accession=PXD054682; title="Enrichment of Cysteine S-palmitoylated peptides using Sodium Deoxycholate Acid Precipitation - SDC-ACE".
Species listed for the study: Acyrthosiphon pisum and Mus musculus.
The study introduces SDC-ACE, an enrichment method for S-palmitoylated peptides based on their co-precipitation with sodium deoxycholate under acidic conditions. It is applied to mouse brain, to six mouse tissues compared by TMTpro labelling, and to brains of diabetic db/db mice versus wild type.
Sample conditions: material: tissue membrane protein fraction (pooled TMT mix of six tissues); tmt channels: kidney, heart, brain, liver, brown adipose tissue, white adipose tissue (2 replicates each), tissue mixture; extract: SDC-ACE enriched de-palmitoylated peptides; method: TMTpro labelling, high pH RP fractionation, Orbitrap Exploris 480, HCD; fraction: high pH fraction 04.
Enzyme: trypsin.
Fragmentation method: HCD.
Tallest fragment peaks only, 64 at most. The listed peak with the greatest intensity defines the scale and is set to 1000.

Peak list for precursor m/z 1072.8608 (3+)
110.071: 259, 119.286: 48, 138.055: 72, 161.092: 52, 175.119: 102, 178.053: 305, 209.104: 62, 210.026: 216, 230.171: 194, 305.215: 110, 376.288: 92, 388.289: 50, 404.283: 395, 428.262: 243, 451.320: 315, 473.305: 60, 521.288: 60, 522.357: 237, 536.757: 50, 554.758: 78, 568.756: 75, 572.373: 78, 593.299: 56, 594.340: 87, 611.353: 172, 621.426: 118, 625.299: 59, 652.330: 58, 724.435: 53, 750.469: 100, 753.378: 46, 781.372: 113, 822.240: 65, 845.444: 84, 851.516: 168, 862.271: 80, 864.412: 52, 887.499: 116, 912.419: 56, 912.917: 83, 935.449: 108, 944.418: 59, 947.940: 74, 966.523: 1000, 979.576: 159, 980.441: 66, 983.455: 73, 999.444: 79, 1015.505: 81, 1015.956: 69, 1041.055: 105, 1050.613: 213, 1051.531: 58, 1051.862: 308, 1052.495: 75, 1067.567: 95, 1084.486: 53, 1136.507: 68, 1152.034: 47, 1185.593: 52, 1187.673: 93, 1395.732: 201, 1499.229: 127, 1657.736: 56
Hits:
* (+304.21)-SEMEM(+15.99)AHLYSLC(+57.02)DAAHAQTEVAK(+304.21) (prob. 98%)
Elemental formula: C124[13C]14H220N32[15N]4O45S3
Monoisotopic mass: 3215.5547 Da
Explained intensity: 34%
Cleavages seen: 15 of 22
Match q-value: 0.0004
Measured neutral mass: 3215.561 Da
Order not shown by the fragments: S1-E2, M5-A6, Y9-D13
Peak labels: 451.320 y1, 522.357 y2, 621.426 y3, 750.469 y4, 851.516 y5, 979.576 y6, 1050.613 y7, 1187.673 y8, 594.340 y8++, 521.288 b2, 652.330 b3, 781.372 b4, 999.444 b6, 1136.507 b7, 568.756 b7++, 625.299 b8++, 944.418 b13++, 864.412 b5-CH4SO, 935.449 b6-CH4SO, 1185.593 b8-CH4SO, 753.378 a4, 1051.531 prec-CH4SO+++, 110.071 imm H, 305.215 intact tag